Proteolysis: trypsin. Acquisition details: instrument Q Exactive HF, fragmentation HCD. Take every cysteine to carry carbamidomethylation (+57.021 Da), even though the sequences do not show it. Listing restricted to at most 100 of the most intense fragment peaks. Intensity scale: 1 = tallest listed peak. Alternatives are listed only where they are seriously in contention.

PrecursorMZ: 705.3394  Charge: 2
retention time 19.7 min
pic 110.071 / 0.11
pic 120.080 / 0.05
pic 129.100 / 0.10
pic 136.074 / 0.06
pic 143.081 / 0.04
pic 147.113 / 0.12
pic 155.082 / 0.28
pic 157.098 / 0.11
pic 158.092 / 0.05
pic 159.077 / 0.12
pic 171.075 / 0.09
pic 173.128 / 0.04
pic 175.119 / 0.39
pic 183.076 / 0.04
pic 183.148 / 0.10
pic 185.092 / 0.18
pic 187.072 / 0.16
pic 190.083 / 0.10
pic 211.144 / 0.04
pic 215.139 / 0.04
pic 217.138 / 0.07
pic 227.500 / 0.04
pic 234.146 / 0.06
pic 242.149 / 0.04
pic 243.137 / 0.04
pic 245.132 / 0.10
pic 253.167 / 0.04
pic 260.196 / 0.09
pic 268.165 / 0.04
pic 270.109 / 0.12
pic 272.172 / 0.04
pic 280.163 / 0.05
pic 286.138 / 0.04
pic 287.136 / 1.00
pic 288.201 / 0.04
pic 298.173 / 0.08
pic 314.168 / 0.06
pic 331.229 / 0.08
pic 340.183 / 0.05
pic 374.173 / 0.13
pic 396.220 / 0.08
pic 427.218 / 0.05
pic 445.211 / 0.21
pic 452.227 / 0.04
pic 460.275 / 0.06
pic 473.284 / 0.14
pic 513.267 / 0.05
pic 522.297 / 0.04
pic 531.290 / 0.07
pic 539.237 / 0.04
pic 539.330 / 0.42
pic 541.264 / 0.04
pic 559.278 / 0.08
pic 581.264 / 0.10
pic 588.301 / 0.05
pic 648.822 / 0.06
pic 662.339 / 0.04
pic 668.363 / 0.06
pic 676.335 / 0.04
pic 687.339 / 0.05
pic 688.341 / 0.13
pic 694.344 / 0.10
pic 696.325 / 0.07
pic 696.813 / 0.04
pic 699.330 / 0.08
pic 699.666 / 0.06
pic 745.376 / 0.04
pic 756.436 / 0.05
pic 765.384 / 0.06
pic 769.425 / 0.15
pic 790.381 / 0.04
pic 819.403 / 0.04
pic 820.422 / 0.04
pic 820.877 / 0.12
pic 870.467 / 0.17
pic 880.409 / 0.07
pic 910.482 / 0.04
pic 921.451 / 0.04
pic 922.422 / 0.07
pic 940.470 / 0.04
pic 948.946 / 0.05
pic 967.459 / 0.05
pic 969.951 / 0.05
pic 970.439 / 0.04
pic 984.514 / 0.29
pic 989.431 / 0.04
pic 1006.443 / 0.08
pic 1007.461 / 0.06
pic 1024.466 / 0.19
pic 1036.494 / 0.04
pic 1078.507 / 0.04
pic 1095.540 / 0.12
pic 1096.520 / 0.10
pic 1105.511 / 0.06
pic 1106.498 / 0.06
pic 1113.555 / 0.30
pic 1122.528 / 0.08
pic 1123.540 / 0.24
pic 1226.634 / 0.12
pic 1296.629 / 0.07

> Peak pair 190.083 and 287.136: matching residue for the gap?
The two peaks differ by 97.053; this matches proline (P), residue mass 97.053.

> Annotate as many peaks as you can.
190.08 = y2+, 287.14 = y3+, 452.23 = b4+, 581.26 = b5+, 694.34 = b6+, 765.38 = b7+, 880.41 = b8+, 967.46 = b9+, 1024.47 = b10+, 1123.54 = b11+, 270.11 = y3-NH3+, 676.34 = b6-H2O+, 1006.44 = b10-H2O+, 1007.46 = b10-NH3+, 1105.51 = b11-H2O+, 1106.50 = b11-NH3+, 173.13 = a2+, 1095.54 = a11+, 696.33 = parent-H2O++, 696.81 = parent-NH3++, 314.17 = internal ELA, 110.07 = Imm-H

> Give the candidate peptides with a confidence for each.
1) LSHNELADSGVPGN, probability 99%

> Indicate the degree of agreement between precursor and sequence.
Against the calculated m/z of 705.3364, the error is +4.2 ppm.